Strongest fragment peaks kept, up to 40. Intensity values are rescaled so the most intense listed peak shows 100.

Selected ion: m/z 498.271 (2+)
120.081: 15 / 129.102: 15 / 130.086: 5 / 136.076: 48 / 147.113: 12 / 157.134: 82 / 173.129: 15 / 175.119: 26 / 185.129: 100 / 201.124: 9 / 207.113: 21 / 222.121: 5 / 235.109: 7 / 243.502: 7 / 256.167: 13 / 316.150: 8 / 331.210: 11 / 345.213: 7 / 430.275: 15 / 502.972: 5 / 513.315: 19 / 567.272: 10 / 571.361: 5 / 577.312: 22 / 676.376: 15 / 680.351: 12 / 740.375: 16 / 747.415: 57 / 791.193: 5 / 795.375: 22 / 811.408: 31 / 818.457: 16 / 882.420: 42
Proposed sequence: LAAYM[Oxidation]VGVR (confidence 98%)
PTMs: oxidation on M5
Formula: C44H74N12O12S
Calculated mass: 994.5270 Da
Share of listed intensity explained: 72%
Cleavages seen: 6 of 8
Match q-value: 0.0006
Protein: Cryptic catabolic NAD-specific glutamate dehydrogenase GudB (gudB, P50735)
Observed mass: 994.527 Da
Peak assignments:
- 136.076: Imm-Y
- 157.134: a2
- 175.119: y1
- 185.129: b2
- 207.113: AY-CO internal
- 235.109: AY internal
- 256.167: b3
- 331.210: y3
- 430.275: y4
- 513.315: y5-CH4SO
- 577.312: y5
- 676.376: y6-CH4SO
- 740.375: y6
- 747.415: y7-CH4SO
- 811.408: y7
- 818.457: y8-CH4SO

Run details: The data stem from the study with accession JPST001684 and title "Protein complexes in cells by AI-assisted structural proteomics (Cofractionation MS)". Sample origin: Bacillus subtilis subsp. subtilis str. 168. Sample conditions: strain: 168. Proteins were proteolysed with trypsin. Measured on Q Exactive.